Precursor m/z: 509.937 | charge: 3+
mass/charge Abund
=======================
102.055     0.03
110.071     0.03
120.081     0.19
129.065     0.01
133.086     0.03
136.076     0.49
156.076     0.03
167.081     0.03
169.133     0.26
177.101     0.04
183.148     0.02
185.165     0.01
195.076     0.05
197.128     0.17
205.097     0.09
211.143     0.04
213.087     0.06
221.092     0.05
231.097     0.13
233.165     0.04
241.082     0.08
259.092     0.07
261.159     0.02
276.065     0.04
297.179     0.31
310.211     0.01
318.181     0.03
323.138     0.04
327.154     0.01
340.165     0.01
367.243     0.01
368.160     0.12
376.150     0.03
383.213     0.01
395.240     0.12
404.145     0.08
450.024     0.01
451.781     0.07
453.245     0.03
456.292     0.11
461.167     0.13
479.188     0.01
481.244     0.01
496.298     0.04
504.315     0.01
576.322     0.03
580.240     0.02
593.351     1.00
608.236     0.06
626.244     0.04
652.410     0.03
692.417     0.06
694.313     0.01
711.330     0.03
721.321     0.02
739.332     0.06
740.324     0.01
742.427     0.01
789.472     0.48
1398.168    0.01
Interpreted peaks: y1 (156.076), y3 (383.213), y4 (496.298), y5 (593.351), y5++ (297.179), y6 (692.417), y7 (789.472), y7++ (395.240), y8++ (451.781), b2 (259.092), b5 (626.244), b6 (739.332), y5-NH3 (576.322), b2-H2O (241.082), b3-H2O (404.145), b4-H2O (461.167), b5-H2O (608.236), b6-H2O (721.321), a1 (102.055), a2 (231.097), a6 (711.330), internal-PV-CO (169.133), internal-GF-CO (177.101), internal-LP-CO (183.148), internal-PV (197.128), internal-GF (205.097), internal-LP (211.143), internal-YG (221.092), internal-FL-CO (233.165), internal-FL (261.159), internal-LPV (310.211), internal-GFL (318.181), internal-PLR (367.243), internal-YGF (368.160), internal-YGFL (481.244), imm(H) (110.071), imm(F) (120.081), imm(Y) (136.076)
Sequence: EEYGFLPVPLRAH
Assignment confidence: 99%
Theoretical neutral mass: 1526.7882 Da
Share of listed intensity explained: 88%
Backbone bonds with an ion: 8 of 12
From protein: Procollagen galactosyltransferase 1 (COLGALT1, Q8NBJ5)
Position in protein: 286-298
Taxon: Homo sapiens

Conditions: The origin of the sample is Homo sapiens. Sample details: material: colorectal tissue, microdissected cells (FFPE); clinical group: cancer. Fragment ions were generated by HCD.